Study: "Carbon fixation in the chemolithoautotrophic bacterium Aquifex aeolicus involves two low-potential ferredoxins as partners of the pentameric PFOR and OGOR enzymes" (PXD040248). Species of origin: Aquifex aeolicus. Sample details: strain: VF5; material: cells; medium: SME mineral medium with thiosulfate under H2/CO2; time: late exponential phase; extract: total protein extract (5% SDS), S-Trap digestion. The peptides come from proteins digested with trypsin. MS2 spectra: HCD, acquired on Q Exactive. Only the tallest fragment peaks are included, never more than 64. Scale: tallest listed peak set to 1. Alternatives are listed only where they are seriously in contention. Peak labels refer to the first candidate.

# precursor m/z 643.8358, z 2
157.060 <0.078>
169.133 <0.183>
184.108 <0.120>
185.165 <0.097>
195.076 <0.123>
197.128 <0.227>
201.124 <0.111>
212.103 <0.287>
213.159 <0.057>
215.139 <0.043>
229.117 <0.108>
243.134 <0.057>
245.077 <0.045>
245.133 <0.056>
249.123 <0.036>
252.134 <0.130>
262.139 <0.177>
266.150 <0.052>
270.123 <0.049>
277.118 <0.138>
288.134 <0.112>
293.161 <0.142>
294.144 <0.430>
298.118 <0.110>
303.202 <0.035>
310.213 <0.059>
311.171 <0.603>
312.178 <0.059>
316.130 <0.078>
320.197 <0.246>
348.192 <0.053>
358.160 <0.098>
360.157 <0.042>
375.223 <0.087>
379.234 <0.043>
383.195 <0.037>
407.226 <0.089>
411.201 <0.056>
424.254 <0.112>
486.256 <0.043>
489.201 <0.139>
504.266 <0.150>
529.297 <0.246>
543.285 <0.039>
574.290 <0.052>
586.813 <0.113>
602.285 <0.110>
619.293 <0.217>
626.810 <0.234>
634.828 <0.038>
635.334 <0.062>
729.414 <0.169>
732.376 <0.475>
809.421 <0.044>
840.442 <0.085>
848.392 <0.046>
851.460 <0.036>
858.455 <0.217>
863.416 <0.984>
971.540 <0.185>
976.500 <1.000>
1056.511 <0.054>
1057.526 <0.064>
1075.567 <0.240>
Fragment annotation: 169.133 = int. PV-CO | 184.108 = a2 | 185.165 = int. VI-CO | 195.076 = b2-NH3 | 197.128 = int. PV | 201.124 = int. LD-CO | 212.103 = b2 | 213.159 = int. VI | 215.139 = int. EI-CO | 229.117 = int. LD | 243.134 = int. EI | 245.077 = int. DE | 245.133 = int. IM | 262.139 = y2 | 293.161 = b3-H2O | 294.144 = b3-NH3 | 310.213 = int. PVI | 311.171 = b3 | 358.160 = int. LDE | 360.157 = int. MLD | 375.223 = y3 | 407.226 = b4-NH3 | 424.254 = b4 | 486.256 = y4-H2O | 489.201 = int. MLDE | 504.266 = y4 | 586.813 = y10++ | 619.293 = y5 | 634.828 = prec-H2O++ | 732.376 = y6 | 863.416 = y7 | 976.500 = y8 | 1075.567 = y9
Sequence: NPVIMLDEIDK, confident
Calculated mass: 1285.6588 Da
Mass error: -1.4 ppm
Explained intensity: 70%
Backbone bonds with an ion: 9 of 10
Protein match: Lon protease (lon, O66605)
Residues: 431-441
Precursor neutral mass: 1285.657 Da
Residues the ladder does not order: D10-K11